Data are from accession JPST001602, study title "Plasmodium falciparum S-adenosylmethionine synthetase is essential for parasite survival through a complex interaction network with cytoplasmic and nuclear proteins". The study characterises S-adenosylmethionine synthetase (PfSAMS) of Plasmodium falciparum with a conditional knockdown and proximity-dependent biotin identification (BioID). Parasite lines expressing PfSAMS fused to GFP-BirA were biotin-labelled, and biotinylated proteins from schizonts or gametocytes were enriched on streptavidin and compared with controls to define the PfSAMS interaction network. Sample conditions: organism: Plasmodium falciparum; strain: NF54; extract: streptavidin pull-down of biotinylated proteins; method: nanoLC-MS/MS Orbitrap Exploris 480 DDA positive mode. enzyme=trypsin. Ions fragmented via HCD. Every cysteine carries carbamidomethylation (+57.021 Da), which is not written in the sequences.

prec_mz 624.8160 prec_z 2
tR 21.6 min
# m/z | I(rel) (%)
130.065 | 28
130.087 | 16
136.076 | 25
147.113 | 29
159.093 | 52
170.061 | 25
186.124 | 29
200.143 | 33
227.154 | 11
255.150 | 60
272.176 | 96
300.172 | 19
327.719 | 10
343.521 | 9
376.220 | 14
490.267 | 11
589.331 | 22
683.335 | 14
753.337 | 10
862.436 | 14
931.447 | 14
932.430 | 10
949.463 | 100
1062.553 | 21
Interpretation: WLSGTDVNTQK
Chance of being right: 99%
Could also be: none
Chemical formula: C54H85N15O19
Explained intensity: 62%
Cleavages seen: 7 of 10
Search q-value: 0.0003
Fragment ions: 130.087 y1-NH3; 147.113 y1; 159.093 immonium W; 272.176 a2; 300.172 b2; 376.220 y3; 490.267 y4; 589.331 y5; 862.436 y8; 931.447 y9-H2O; 932.430 y9-NH3; 949.463 y9; 1062.553 y10